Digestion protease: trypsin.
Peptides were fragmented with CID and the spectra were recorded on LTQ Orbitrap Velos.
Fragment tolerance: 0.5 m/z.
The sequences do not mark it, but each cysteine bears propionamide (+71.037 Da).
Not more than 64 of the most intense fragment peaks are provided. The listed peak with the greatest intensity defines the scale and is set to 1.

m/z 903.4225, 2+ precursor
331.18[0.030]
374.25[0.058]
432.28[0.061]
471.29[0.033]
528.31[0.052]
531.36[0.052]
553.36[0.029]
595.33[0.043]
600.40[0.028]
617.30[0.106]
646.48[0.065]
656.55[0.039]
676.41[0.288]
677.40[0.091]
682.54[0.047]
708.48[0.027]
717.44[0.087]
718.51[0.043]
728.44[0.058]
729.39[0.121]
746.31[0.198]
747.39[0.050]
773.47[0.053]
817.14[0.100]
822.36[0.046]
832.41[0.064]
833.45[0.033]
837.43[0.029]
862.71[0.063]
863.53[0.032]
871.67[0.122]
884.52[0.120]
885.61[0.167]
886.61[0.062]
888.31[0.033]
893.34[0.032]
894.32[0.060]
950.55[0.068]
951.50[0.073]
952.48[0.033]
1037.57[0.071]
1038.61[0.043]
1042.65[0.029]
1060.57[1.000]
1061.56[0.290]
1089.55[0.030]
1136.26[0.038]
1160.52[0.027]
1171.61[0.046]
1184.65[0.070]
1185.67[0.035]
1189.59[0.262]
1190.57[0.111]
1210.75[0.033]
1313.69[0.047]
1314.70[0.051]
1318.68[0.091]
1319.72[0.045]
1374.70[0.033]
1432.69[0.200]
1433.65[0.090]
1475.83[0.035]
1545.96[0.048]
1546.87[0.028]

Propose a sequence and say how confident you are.
- M(ox)LLNEEPMDADVTGVR - 0.99

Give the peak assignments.
| m/z | ion |
|---|---|
| 331.18 | y3 |
| 374.25 | b3 |
| 432.28 | y4 |
| 471.29 | b4-NH3 |
| 531.36 | y5 |
| 595.33 | y11++ |
| 600.40 | b5-NH3 |
| 617.30 | b5 |
| 646.48 | y6 |
| 717.44 | y7 |
| 728.44 | b6-H2O |
| 729.39 | b6-NH3 |
| 746.31 | b6 |
| 747.39 | b6 M+1 |
| 773.47 | y14++ |
| 832.41 | y8 |
| 833.45 | y8 M+1 |
| 1060.57 | y10 |
| 1061.56 | y10 M+1 |
| 1089.55 | b9 |
| 1160.52 | b10 |
| 1171.61 | y11-H2O |
| 1189.59 | y11 |
| 1190.57 | y11 M+1 |
| 1318.68 | y12 |
| 1319.72 | y12 M+1 |
| 1374.70 | b12 |
| 1432.69 | y13 |
| 1433.65 | y13 M+1 |
| 1475.83 | b13 |

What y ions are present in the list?
y3, y4, y5, y6, y7, y8, y10, y11, y12, y13 and y14.

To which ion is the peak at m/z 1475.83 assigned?
Ion: b13. m/z: 1475.83. Corresponds to the first 13 residues (MLLNEEPMDADVT), charge 1+.

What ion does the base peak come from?
m/z 1060.57 represents y10, namely the last 10 residues (PMDADVTGVR), charge 1+.